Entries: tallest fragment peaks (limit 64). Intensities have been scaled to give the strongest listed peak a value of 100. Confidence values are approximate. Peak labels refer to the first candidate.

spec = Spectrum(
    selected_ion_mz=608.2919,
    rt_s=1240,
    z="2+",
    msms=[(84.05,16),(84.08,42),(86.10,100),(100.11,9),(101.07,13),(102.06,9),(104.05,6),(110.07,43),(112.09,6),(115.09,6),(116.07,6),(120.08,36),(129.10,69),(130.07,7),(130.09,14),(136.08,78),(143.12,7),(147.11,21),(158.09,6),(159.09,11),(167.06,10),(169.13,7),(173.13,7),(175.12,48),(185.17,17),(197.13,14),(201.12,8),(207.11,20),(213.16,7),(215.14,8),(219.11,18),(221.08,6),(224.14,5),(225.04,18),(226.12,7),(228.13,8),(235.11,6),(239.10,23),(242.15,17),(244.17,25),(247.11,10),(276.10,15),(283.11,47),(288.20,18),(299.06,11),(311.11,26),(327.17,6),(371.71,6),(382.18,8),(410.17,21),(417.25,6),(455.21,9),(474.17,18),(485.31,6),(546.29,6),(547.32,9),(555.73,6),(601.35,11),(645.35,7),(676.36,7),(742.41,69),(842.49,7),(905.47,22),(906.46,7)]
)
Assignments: E-H2O immonium (84.05) | L/I immonium (86.10) | E immonium (102.06) | M immonium (104.05) | R-NH3 immonium (112.09) | Y immonium (136.08) | y1-NH3 (158.09) | int PV-CO (169.13) | y1 (175.12) | int PV (197.13) | b2-CH4SO (247.11) | a2 (283.11) | y2 (288.20) | b2 (311.11) | y6++ (371.71) | b3-CH4SO (410.17) | y3 (417.25) | int PVEE (455.21) | b3 (474.17) | y4 (546.29) | y5 (645.35) | y6 (742.41) | y7 (905.47)
Candidate: M[+15.9949]YYPVEEIR
Probability: 99%
Other contenders: none in contention
Elemental formula: C55H82N12O17S; Error: +4.2 ppm; Explained intensity: 48%; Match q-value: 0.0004; From protein: DNA-directed RNA polymerase subunit beta (rpoB, A0A0K2GAJ6); Taxon: Nitrospira moscoviensis

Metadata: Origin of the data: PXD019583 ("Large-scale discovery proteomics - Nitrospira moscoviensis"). The biological source of the sample is Nitrospira moscoviensis. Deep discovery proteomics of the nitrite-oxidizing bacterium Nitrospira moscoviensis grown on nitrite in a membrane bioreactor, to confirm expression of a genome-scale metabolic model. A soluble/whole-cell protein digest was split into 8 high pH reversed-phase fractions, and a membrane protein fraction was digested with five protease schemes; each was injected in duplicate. Recorded for this sample: strain: M-1; genome: NZ_CP011801.1; material: cells; medium: NOB mineral salts medium with nitrite; setting: membrane bioreactor, steady state; extract: membrane protein fraction (DDM solubilised). Digestion of the proteins employed trypsin. The instrument in this experiment was Q Exactive.